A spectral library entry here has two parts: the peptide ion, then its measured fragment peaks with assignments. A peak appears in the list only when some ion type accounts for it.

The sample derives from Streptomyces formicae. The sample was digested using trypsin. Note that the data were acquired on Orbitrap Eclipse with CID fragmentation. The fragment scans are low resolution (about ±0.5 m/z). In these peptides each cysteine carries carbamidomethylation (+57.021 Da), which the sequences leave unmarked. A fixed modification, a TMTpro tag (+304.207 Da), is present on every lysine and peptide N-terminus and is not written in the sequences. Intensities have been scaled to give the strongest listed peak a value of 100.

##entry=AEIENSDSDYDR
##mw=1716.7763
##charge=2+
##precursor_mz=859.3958
#;peak_mz;rel_int;ion
1;348.23;6;a1
2;376.24;15;b1
3;453.18;45;y3
4;505.30;22;b2
5;568.24;4;y4
6;618.46;19;b3
7;637.21;5;y5-H2O
8;655.30;86;y5
9;656.17;9;y5 isotope
10;747.44;28;b4
11;770.35;6;y6
12;839.35;5;y7-H2O
13;844.46;5;b5-NH3
14;850.37;18;parent-H2O++
15;948.58;5;b6
16;954.32;4;y8-NH3
17;971.43;24;y8
18;1046.52;5;b7-NH3
19;1063.51;100;b7
20;1064.53;12;b7 isotope
21;1100.37;16;y9
22;1150.54;6;b8
23;1213.50;23;y10
24;1214.37;4;y10 isotope
25;1265.63;90;b9
26;1266.60;6;b9 isotope
27;1342.57;25;y11
28;1343.59;4;y11 isotope
29;1428.66;8;b10
30;1525.70;6;b11-H2O
31;1526.64;6;b11-NH3
32;1543.71;69;b11
33;1544.67;9;b11 isotope
Confidence in the match: confident, 99%

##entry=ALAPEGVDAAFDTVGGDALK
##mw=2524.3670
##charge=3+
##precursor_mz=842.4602
#;peak_mz;rel_int;ion
1;451.32;100;y1
2;452.31;26;y1 isotope
3;489.34;10;b2
4;560.37;34;b3
5;561.43;12;b3 isotope
6;564.53;68;y2
7;565.46;22;y2 isotope
8;600.36;18;b10++
9;635.48;24;y3
10;673.85;7;b11++
11;750.52;15;y4
12;751.41;8;y4 isotope
13;772.91;13;b13-H2O++
14;782.39;26;b13++
15;807.56;36;y5
16;808.42;18;y5 isotope
17;822.43;88;b14-H2O++
18;859.92;8;b15++
19;864.54;82;y6
20;865.53;40;y6 isotope
21;942.53;13;b7
22;943.51;7;b7 isotope
23;963.57;7;y7
24;981.98;74;b18++
25;1038.52;70;b19++
26;1128.63;7;b9
27;1199.67;17;b10
28;1200.73;13;b10 isotope
29;1346.74;10;b11
30;1347.72;7;b11 isotope
Confidence in the match: confident, 99%

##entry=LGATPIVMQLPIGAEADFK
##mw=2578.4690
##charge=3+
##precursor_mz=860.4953
#;peak_mz;rel_int;ion
1;451.29;42;y1
2;452.30;12;y1 isotope
3;598.33;29;y2
4;599.37;13;y2 isotope
5;608.27;18;b9++
6;626.84;50;y9++
7;647.38;33;b4
8;648.35;11;b4 isotope
9;664.87;69;b10++
10;683.31;9;y10++
11;713.42;60;y3
12;714.44;22;y3 isotope
13;784.43;39;y4
14;785.38;14;y4 isotope
15;798.92;11;b13++
16;829.49;9;a6
17;834.46;17;b14++
18;898.95;8;b15++
19;913.47;24;y5
20;914.44;17;y5 isotope
21;956.59;39;b7
22;957.59;27;b7 isotope
23;984.47;17;y6
24;985.42;11;y6 isotope
25;1041.53;26;y7
26;1042.49;19;y7 isotope
27;1065.51;16;b18++
28;1087.57;11;b8
29;1215.66;18;b9
30;1216.66;14;b9 isotope
31;1233.59;8;y9-H2O
32;1251.64;100;y9
33;1328.76;78;b10
Confidence in the match: confident, 99%

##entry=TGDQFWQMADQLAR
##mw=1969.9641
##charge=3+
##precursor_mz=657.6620
#;peak_mz;rel_int;ion
1;246.10;20;y2
2;359.19;17;y3
3;520.26;69;b6++
4;559.74;26;y9++
5;578.35;14;b3
6;584.24;53;b7++
7;602.32;48;y5
8;673.35;49;y6
9;685.32;25;b9++
10;706.39;25;b4
11;804.42;54;y7
12;805.33;16;y7 isotope
13;806.84;13;b11++
14;853.46;100;b5
15;854.41;21;b5 isotope
16;863.35;90;b12++
17;898.92;48;b13++
18;932.43;39;y8
19;1039.49;20;b6
Confidence in the match: confident, 99%

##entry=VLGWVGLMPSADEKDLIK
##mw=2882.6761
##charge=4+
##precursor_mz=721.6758
#;peak_mz;rel_int;ion
1;451.30;65;y1
2;452.28;16;y1 isotope
3;564.43;39;y2
4;565.39;10;y2 isotope
5;575.37;32;y10+++
6;708.40;7;b11++
7;862.48;100;y10++
8;916.58;15;b6
9;917.60;8;b6 isotope
10;928.01;5;y11++
11;1013.04;6;y13++
12;1029.62;15;b7
13;1030.63;5;b7 isotope
14;1160.64;25;b8 or b16++
Confidence in the match: confident, 99%